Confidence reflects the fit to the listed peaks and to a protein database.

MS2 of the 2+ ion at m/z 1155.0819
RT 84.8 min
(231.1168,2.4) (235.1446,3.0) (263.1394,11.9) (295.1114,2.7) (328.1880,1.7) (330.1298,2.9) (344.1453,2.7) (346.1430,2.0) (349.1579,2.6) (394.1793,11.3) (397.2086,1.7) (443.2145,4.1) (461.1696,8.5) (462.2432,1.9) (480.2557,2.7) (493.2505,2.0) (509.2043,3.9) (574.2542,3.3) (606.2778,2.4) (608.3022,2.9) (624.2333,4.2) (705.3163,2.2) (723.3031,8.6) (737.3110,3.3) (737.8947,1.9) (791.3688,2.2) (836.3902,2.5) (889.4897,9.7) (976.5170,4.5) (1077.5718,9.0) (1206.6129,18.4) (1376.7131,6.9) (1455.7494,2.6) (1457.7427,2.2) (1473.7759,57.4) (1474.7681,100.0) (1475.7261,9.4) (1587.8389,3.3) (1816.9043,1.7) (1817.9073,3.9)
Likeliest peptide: VYMVDDIPGIETSPLAQAYAR
Match confidence: 99%
Formula: C103H161N25O33S | Theoretical neutral mass: 2308.1409 Da | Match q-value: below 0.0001 | Protein: MGS-like domain-containing protein (SMACR_05730, A0A8S8ZBR0) | Location: 285-305 | Order taken from the database: V1-Y2, G9-I10, P14-Q17, A18-R21
Fragment annotation: 231.12 -> internal MV; 235.14 -> a2; 263.14 -> b2; 295.11 -> internal YM; 330.13 -> internal VDD; 344.15 -> internal DDI; 346.14 -> internal MVD; 394.18 -> b3; 397.21 -> internal PGIE; 443.21 -> internal VDDI; 461.17 -> internal MVDD; 462.24 -> y4-H2O; 480.26 -> y4; 493.25 -> b4; 509.20 -> internal YMVD; 723.30 -> b6; 836.39 -> b7; 889.49 -> y8; 976.52 -> y9; 1077.57 -> y10; 1206.61 -> y11; 1376.71 -> y13; 1455.75 -> y14-H2O; 1473.78 -> y14; 1474.77 -> y14 13C; 1816.90 -> y17

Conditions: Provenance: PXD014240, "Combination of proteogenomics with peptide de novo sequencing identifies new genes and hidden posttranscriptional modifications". The biological material was derived from Sordaria macrospora. Recorded for this sample: strain: R19027 (wild type); genotype: wild type; genome: PRJNA391581; material: mycelium; time: 7 days; medium: BMM liquid medium; method: trypsin digestion, pH 8. Proteolytic enzyme: trypsin.